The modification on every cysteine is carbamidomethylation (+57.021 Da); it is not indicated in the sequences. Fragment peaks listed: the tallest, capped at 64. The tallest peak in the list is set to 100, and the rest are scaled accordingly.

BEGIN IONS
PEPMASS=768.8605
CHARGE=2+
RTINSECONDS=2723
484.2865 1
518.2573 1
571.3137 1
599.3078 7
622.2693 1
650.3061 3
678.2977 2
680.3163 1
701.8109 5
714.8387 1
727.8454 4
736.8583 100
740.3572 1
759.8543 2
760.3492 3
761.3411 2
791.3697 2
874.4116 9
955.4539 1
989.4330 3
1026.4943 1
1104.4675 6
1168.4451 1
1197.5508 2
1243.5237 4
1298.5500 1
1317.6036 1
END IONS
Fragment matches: 484.2865 = b(4), 599.3078 = b(5), 622.2693 = b(11)-18^2, 678.2977 = y(6), 759.8543 = precursor-18^2, 760.3492 = precursor-17^2, 791.3697 = y(7), 1104.4675 = y(10)-64
Peptide: IVRDDM(+15.99)LCAGNTR - good, 90%
Modifications: oxidation on M6
Elemental formula: C60H105N21O22S2
Monoisotopic mass: 1535.7184 Da
Precursor error: -7.8 ppm
Matched intensity: 14%
Cleavages seen: 4 of 12
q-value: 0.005
Measured neutral mass: 1535.706 Da

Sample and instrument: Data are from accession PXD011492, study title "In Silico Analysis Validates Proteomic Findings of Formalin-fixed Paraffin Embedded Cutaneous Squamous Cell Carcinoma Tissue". Origin (species): Homo sapiens. Recorded for this sample: material: skin tissue, formalin-fixed paraffin-embedded, laser-capture microdissected; clinical group: cutaneous squamous cell carcinoma tumor. Cleaved with trypsin. Instrument | LTQ Orbitrap.